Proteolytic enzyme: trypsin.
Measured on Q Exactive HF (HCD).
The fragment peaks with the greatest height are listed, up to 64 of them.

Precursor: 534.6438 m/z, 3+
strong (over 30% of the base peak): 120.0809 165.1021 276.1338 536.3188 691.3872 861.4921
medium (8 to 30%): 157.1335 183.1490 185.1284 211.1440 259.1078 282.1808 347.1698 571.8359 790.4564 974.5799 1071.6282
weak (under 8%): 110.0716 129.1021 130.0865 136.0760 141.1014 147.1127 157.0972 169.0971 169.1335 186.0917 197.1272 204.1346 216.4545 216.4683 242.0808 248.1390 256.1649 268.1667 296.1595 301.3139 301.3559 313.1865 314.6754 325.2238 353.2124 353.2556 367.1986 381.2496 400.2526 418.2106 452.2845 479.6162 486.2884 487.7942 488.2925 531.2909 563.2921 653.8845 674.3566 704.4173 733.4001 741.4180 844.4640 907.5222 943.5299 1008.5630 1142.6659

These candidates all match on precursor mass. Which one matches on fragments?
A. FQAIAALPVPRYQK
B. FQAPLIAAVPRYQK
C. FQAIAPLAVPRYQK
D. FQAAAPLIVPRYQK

C, sequence FQAIAPLAVPRYQK. Totals of matched b and y ions: 10 for A, 7 for B, 13 for C and 6 for D.

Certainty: secure
Fragment annotation: 120.08 is F immonium; 129.10 is y1-H2O; 130.09 is y1-NH3; 136.08 is Y immonium; 141.10 is internal AP-CO; 147.11 is y1; 157.13 is internal AI-CO; 169.10 is internal AP; 169.13 is internal VP-CO; 183.15 is internal PL-CO; 185.13 is internal AI; 197.13 is internal VP; 211.14 is internal PL; 248.14 is a2; 256.16 is internal AIA; 259.11 is b2-NH3; 268.17 is internal AVP; 276.13 is b2; 282.18 is internal IAP; 313.19 is internal QAI; 347.17 is b3; 381.25 is internal PLAV; 487.79 is y8^2+; 488.29 is y8^2+ iso1; 531.29 is b5; 536.32 is y9^2+; 571.84 is y10^2+; 674.36 is y5-NH3; 691.39 is y5; 790.46 is y6; 844.46 is y7-NH3; 861.49 is y7; 974.58 is y8; 1071.63 is y9; 1142.67 is y10